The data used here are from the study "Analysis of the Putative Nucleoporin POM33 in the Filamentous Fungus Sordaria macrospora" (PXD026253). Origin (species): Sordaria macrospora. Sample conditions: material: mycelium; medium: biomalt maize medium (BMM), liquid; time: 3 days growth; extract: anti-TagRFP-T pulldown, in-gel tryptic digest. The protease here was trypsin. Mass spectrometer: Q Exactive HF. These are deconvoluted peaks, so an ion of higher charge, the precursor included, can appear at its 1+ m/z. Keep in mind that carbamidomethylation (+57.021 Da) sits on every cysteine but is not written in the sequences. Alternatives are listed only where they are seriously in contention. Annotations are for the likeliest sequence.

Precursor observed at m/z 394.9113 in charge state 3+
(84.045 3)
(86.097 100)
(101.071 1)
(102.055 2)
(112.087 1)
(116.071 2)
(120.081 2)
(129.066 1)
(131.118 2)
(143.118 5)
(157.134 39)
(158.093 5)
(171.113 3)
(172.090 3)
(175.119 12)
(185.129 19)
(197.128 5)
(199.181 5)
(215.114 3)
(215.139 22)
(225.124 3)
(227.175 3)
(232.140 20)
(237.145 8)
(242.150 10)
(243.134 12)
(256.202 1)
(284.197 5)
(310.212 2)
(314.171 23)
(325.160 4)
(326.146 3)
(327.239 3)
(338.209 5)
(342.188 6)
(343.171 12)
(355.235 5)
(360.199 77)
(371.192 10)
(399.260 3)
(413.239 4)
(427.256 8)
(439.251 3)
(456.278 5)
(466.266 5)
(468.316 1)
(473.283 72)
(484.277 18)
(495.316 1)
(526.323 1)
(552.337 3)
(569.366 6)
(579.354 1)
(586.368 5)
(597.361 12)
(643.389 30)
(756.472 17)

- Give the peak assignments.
  175.12	y1+
232.14	y2+
360.20	y3+
473.28	y4+
237.15	y4++
586.37	y5+
643.39	y6+
756.47	y7+
185.13	b2+
314.17	b3+
427.26	b4+
597.36	b6+
158.09	y1-NH3+
215.11	y2-NH3+
342.19	y3-H2O+
343.17	y3-NH3+
172.09	y3-NH3++
579.35	b6-H2O+
157.13	a2+
399.26	a4+
569.37	a6+
143.12	LG-CO internal
171.11	LG internal
199.18	IL-CO internal
215.14	IE-CO internal
225.12	IE-H2O internal
227.18	IL internal
242.15	IQ internal
243.13	IE internal
284.20	ILG internal
355.24	IIQ internal
413.24	EILG internal
84.05	E-H2O immonium
86.10	L/I immonium
101.07	Q immonium
102.06	E immonium
112.09	R-NH3 immonium

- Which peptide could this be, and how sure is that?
  * AIEILGIIQGR [0.99]

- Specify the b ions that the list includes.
  b2, b3, b4 and b6.

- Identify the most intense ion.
  The ion L/I immonium accounts for m/z 86.097: the immonium ion of leucine or isoleucine.

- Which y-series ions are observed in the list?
  y1, y2, y3, y4, y5, y6 and y7.

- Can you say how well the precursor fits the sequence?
  Calculation gives m/z 394.9117, hence an error of -1.0 ppm.